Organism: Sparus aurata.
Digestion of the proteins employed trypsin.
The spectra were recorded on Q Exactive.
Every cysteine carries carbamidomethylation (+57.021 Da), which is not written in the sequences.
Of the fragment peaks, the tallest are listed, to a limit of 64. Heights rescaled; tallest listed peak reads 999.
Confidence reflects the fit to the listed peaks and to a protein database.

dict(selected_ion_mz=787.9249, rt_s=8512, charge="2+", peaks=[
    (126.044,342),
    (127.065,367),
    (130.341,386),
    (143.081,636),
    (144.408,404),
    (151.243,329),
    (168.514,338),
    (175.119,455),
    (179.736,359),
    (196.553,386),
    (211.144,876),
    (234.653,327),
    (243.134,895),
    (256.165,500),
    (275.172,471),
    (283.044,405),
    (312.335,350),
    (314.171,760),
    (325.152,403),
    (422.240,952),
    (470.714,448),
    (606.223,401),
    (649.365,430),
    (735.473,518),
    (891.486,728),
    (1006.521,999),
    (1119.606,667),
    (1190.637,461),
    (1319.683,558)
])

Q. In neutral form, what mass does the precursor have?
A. Evaluating 2 × (m/z − 1.00728) gives 1573.835 Da.

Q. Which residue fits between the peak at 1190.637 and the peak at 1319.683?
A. Subtraction gives 129.046, which matches the residue mass of glutamate (E) (129.043).

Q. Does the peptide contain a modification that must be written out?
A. Modifications to report: none.

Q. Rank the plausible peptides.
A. AALEALDELNLFGAK (99%)

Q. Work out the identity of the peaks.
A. 143.081 is b2, 243.134 is internal LE, 256.165 is b3, 275.172 is y3, 314.171 is internal ALE, 422.240 is y4, 649.365 is y6, 891.486 is y8, 1006.521 is y9, 1119.606 is y10, 1190.637 is y11, 1319.683 is y12

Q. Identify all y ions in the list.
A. y3, y4, y6, y8, y9, y10, y11 and y12.